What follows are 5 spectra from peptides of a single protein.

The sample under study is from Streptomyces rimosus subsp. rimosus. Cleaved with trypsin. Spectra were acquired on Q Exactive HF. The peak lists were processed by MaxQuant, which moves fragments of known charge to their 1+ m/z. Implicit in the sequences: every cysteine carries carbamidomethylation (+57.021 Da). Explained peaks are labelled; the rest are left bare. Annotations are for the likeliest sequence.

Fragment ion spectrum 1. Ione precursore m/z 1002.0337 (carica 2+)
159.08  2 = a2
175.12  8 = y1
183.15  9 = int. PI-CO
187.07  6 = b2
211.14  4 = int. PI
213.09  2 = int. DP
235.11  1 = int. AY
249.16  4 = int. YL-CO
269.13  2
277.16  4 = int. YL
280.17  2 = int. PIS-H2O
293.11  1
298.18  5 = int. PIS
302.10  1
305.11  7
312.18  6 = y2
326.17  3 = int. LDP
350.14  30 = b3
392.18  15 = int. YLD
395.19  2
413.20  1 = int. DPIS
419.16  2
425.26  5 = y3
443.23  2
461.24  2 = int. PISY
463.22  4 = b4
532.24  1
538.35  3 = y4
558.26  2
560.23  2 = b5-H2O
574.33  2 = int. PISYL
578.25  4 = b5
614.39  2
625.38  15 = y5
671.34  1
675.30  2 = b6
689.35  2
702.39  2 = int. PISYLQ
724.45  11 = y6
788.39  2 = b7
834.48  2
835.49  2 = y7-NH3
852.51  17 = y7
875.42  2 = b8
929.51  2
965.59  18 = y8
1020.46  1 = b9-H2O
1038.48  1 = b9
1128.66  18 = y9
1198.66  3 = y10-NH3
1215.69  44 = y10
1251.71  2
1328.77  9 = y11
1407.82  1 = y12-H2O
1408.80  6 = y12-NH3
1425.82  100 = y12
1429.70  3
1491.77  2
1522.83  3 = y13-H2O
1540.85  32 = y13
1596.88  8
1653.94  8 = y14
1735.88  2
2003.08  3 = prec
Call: DAYLDPISYLQVSLLHR, probability 0.99

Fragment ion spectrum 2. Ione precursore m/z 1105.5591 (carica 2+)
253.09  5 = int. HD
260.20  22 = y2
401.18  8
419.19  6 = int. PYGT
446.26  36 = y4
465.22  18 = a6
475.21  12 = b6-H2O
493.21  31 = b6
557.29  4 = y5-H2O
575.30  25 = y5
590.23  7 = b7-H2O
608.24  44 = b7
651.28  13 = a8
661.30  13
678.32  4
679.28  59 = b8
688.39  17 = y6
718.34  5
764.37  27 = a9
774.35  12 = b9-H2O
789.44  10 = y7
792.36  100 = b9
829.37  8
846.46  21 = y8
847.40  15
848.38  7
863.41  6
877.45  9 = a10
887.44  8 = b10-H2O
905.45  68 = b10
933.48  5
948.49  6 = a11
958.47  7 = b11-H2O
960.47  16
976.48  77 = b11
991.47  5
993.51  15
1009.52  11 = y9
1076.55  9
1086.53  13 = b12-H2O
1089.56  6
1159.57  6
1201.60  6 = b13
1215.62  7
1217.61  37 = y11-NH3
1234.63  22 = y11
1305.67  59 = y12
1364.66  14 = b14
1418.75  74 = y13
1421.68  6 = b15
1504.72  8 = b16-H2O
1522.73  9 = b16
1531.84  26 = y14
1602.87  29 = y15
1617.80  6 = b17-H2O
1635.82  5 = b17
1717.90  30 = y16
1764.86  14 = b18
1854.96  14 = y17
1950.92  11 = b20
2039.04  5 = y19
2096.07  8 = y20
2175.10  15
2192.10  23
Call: GGGPSHDAILAQPYGTLEGEIK, probability 0.99

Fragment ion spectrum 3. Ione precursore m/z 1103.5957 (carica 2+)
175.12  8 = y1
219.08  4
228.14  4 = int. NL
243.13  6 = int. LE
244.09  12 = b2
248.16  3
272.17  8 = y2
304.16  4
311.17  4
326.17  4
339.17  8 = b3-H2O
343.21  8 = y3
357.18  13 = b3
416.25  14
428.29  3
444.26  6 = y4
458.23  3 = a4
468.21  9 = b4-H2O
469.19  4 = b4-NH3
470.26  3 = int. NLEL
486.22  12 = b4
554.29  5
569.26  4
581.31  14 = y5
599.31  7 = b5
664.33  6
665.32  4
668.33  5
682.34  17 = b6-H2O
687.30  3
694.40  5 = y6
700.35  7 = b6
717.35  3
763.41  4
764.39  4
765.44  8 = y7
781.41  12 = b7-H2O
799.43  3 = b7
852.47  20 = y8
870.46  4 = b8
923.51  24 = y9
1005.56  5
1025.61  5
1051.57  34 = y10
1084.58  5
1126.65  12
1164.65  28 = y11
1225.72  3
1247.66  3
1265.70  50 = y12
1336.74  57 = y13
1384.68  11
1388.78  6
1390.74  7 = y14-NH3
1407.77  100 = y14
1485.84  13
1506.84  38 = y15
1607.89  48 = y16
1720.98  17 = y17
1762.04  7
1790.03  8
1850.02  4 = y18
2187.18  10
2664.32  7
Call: ENLELTVAATLQASALHTAPR, probability 0.99

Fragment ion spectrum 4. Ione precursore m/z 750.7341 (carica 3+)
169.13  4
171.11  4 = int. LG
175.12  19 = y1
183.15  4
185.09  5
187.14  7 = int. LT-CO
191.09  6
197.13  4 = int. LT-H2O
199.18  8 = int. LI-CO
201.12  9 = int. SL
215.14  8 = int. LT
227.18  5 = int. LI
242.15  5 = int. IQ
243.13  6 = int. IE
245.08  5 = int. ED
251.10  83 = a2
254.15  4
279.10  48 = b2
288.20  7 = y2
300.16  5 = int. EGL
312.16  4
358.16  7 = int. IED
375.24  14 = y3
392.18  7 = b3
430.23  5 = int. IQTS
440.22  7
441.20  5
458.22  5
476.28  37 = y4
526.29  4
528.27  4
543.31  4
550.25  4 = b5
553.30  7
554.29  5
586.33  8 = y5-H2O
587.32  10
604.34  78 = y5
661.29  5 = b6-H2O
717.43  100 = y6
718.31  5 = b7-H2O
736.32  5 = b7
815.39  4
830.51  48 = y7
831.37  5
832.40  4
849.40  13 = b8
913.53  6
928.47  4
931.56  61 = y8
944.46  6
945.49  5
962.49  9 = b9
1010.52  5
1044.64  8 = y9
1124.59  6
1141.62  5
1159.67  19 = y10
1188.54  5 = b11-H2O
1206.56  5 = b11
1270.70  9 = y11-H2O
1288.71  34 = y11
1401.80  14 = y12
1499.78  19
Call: DYLGTEGLIEDLTLIQTSLR, probability 0.99

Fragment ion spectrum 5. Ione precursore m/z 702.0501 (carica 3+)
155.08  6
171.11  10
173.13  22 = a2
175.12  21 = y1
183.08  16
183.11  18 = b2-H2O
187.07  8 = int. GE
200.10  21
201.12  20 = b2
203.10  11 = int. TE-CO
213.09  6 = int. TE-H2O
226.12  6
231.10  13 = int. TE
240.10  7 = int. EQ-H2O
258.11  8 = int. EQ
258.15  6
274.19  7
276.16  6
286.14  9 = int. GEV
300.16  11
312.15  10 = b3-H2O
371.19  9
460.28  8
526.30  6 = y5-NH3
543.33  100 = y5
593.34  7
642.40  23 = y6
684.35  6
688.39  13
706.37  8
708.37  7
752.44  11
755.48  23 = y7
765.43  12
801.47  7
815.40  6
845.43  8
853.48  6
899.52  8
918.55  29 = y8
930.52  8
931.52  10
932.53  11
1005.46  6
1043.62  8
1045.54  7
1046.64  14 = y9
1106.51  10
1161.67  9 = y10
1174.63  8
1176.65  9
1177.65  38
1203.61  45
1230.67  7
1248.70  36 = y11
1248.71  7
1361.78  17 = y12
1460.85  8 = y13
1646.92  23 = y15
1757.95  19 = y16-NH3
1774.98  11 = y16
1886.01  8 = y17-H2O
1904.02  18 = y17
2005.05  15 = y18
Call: VTEQGEVISDKYLVPSLAR, probability 0.99

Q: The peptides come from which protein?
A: Phosphoenolpyruvate carboxylase (ppc, A0ABY3Z4W4).

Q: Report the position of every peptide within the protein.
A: DYLGTEGLIEDLTLIQTSLR (366-385), GGGPSHDAILAQPYGTLEGEIK (624-645), VTEQGEVISDKYLVPSLAR (646-664), ENLELTVAATLQASALHTAPR (665-685), DAYLDPISYLQVSLLHR (874-890).

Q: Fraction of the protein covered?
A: They account for 99 of the protein's 924 residues (11%).